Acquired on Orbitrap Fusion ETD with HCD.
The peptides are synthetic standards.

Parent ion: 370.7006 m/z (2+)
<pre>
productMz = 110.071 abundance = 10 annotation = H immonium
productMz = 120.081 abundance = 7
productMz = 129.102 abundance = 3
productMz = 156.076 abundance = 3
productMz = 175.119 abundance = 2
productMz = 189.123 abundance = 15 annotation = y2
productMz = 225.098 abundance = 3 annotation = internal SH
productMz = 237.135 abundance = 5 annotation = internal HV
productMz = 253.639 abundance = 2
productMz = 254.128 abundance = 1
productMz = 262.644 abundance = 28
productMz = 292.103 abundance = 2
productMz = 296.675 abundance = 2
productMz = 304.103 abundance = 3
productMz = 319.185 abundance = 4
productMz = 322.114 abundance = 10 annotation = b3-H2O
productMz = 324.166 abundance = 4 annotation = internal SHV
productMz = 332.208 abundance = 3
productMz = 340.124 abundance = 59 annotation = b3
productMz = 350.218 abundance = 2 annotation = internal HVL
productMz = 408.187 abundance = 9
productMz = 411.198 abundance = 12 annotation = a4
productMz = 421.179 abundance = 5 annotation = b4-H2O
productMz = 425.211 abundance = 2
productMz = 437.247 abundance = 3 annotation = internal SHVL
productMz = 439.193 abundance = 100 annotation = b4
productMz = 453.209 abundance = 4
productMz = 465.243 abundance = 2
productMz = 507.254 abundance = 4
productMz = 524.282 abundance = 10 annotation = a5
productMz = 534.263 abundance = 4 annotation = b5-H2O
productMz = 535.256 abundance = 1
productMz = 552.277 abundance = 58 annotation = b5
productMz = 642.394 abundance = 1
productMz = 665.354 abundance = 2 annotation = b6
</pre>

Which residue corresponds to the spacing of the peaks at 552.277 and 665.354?
Gap of 113.077 observed, consistent with residue mass 113.084 for leucine or isoleucine (L/I).

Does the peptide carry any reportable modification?
Negative.

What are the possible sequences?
{"DSHVLLG": "85%", "HVSDIIG": "5%"}
Different peptides fit this precursor.

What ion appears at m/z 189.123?
m/z 189.123 is labelled y2, which refers to the last 2 residues (LG), charge 1+.

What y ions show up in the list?
y2.

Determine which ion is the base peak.
You are looking at b4 at m/z 439.193, which corresponds to the first 4 residues (DSHV), charge 1+.